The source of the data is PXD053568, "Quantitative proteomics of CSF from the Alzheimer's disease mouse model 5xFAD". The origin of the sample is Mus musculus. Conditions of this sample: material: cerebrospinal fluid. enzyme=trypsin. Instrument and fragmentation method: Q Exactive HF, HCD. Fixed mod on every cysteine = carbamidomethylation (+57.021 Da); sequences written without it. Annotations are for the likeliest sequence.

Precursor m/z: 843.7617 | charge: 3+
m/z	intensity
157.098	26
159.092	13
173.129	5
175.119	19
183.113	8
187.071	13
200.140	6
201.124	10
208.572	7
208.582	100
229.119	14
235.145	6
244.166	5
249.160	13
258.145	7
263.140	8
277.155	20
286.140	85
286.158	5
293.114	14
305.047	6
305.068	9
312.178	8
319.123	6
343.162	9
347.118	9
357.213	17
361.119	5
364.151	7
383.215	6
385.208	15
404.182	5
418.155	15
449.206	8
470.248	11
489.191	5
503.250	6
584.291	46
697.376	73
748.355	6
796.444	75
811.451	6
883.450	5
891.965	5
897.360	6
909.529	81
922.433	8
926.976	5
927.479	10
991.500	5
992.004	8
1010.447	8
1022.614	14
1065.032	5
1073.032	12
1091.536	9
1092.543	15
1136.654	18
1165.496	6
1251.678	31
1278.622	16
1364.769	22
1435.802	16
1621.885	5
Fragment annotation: 157.098 = b2 | 159.092 = imm W | 175.119 = y1 | 187.071 = int GE | 201.124 = int EV-CO | 229.119 = int EV | 235.145 = int VY-CO | 258.145 = a3 | 263.140 = int VY | 286.140 = b3 | 293.114 = int YE | 312.178 = y2 | 319.123 = int CW-CO | 343.162 = int LDN | 347.118 = int CW | 357.213 = a4 | 361.119 = int EAC | 364.151 = int YEA | 383.215 = y3 | 385.208 = b4 | 418.155 = int ACW | 449.206 = int GEVY | 470.248 = y4 | 489.191 = int ACWA | 584.291 = y5 | 697.376 = y6 | 748.355 = b7 | 796.444 = y7 | 811.451 = y14^2 | 909.529 = y8 | 926.976 = y16^2 | 927.479 = y16^2 isotope | 991.500 = y17^2 | 992.004 = y17^2 isotope | 1022.614 = y9 | 1073.032 = y18^2 | 1136.654 = y10 | 1165.496 = b10 | 1251.678 = y11 | 1364.769 = y12 | 1435.802 = y13 | 1621.885 = y14
Proposed peptides:
1) VGEVYEACWALDNILVINSAHR (confidence 0.99)
Elemental formula: C112H173N31O34S | Monoisotopic mass: 2528.2482 Da | Precursor mass error: +6.0 ppm | Bonds covered: 20 of 21 | Protein: Reelin (Reln, Q60841) | Residues whose order the peaks leave open: V1-G2